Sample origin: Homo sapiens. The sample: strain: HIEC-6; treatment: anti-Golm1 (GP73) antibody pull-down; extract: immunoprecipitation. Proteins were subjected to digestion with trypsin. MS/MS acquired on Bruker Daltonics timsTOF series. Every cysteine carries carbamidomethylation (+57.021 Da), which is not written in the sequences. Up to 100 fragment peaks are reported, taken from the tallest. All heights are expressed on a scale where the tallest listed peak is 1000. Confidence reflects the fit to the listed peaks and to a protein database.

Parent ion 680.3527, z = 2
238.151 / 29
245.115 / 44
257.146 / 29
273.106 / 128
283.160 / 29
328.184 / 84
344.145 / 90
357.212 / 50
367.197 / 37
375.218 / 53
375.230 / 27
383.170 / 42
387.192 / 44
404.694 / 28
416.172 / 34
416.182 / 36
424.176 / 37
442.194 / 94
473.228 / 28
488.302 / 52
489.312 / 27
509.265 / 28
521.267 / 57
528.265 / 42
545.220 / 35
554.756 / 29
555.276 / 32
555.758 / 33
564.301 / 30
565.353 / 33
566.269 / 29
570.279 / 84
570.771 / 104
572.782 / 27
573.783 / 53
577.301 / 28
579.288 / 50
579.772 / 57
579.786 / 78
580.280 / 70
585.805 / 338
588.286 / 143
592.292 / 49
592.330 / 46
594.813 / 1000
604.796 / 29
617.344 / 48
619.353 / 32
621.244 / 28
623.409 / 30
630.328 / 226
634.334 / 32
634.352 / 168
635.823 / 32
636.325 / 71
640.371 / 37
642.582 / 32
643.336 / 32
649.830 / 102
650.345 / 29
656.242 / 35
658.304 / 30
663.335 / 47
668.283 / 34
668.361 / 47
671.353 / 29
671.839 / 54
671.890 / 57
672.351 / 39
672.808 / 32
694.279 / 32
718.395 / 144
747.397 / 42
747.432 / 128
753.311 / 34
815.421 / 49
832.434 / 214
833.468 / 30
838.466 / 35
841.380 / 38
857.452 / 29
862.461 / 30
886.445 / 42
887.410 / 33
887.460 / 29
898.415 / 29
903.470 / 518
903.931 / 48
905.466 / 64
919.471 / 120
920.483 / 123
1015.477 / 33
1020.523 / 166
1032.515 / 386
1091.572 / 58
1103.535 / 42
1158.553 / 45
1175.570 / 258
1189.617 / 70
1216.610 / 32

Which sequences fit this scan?
ALE[Methyl]EANTELEVK (0.90)

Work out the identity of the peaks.
- 375.218: y3+
- 488.302: y4+
- 617.344: y5+
- 718.395: y6+
- 832.434: y7+
- 903.470: y8+
- 1032.515: y9+
- 1175.570: y10+
- 588.286: y10++
- 328.184: b3+
- 528.265: b5+
- 357.212: y3-H2O+
- 815.421: y7-NH3+
- 886.445: y8-NH3+
- 1015.477: y9-NH3+
- 1158.553: y10-NH3+
- 579.288: y10-H2O++
- 579.772: y10-NH3++
- 635.823: y11-H2O++
- 636.325: y11-NH3++
- 671.353: parent-H2O++
- 671.839: parent-NH3++
- 344.145: int(E[Methyl]EA)
- 416.172: int(EANT)

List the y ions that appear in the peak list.
y3, y4, y5, y6, y7, y8, y9 and y10.

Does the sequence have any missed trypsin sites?
There are none.